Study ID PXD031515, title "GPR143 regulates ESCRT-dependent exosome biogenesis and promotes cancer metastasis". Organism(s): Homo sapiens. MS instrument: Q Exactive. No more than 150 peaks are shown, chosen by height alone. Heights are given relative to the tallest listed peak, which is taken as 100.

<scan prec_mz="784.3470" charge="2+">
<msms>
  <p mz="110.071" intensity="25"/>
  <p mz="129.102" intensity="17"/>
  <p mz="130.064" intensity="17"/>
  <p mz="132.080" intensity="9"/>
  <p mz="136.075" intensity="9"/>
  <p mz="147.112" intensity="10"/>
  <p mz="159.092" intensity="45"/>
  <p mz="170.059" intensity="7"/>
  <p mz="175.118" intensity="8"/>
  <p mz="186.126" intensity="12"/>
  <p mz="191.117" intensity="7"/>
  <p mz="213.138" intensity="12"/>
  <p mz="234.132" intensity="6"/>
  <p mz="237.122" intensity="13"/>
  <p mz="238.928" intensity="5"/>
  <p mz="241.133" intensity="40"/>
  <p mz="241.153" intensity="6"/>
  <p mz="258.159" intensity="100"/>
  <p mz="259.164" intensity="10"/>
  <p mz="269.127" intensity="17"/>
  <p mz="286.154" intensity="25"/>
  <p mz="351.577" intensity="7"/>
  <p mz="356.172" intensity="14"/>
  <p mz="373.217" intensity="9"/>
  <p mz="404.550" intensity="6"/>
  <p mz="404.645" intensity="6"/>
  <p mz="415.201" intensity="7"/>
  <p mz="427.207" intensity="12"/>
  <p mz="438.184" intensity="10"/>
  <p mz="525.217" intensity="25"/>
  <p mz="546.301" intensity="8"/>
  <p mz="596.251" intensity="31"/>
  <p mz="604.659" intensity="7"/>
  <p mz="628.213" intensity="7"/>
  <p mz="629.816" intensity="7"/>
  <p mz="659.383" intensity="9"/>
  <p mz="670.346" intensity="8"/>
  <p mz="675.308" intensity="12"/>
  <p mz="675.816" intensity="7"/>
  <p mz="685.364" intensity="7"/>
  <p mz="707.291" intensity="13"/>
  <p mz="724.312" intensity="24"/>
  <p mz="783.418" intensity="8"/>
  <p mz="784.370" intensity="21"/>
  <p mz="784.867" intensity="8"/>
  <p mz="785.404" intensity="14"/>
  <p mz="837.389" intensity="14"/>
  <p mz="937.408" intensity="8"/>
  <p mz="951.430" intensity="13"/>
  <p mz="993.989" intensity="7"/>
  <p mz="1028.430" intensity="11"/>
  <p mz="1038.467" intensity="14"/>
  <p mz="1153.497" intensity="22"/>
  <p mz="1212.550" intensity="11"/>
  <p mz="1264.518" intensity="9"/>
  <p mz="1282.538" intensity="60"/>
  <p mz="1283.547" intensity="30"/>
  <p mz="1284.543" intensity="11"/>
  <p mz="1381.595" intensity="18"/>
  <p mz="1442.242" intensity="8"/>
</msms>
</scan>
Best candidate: WVEDSNIQASC[Carbamidomethyl]MK 99%
Chemical formula: C65H102N18O23S2; Monoisotopic mass: 1566.6807 Da; Mass error: -0.8 ppm; Bonds covered: 11 of 12; Protein match: Translocating chain-associated membrane protein 1-like 1 (TRAM1L1, Q8N609); Protein's organism: Homo sapiens; Neutral mass: 1566.679 Da
Peak labels:
147.11	y1
438.18	y3
525.22	y4
596.25	y5
724.31	y6
837.39	y7
951.43	y8
1038.47	y9
1153.50	y10
1282.54	y11
1381.60	y12
286.15	b2
415.20	b3
129.10	y1-H2O
707.29	y6-NH3
1264.52	y11-H2O
258.16	a2
159.09	imm(W)
259.16	a2 isotope
1283.55	y11 isotope
1284.54	y11 2nd isotope